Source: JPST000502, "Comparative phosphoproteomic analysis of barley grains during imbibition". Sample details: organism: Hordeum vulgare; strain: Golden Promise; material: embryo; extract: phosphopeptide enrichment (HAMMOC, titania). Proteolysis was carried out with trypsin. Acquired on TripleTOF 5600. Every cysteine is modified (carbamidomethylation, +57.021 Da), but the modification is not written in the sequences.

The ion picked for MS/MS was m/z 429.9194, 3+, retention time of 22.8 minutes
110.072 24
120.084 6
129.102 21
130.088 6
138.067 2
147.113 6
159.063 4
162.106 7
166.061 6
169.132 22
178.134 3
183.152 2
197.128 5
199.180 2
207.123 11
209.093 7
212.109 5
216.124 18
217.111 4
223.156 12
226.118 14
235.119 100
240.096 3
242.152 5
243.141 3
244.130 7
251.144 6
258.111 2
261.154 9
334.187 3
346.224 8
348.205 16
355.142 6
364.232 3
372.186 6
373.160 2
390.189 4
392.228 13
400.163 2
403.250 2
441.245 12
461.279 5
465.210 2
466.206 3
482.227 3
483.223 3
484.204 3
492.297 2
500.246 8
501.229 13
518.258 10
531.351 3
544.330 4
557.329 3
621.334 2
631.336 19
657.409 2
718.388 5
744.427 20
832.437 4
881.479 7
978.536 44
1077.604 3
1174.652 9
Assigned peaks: 147.113 -> y1 +K, 261.154 -> y2 +N, 518.258 -> y4 +QE, 631.336 -> y5 +I, 744.427 -> y6 +I, 881.479 -> y7 +H, 441.245 -> y7(2+), 978.536 -> y8 +P, 1077.604 -> y9 +V, 1174.652 -> y10 +P, 544.330 -> b5, 657.409 -> b6 +I, 129.102 -> y1-H2O, 130.088 -> y1-NH3, 244.130 -> y2-NH3, 372.186 -> y3-H2O, 500.246 -> y4-H2O, 501.229 -> y4-NH3, 183.152 -> a2, 334.187 -> internal VPH, 348.205 -> internal PHI, 364.232 -> internal HII, 718.388 -> internal PHIIQE, 110.072 -> Imm-H
Sequence: LPVPHIIQENK
Confidence: 0.99
Modified residues: none | Elemental formula: C59H98N16O16 | Error: +1.3 ppm | Matched intensity: 45% | Bond coverage: 9 of 10 | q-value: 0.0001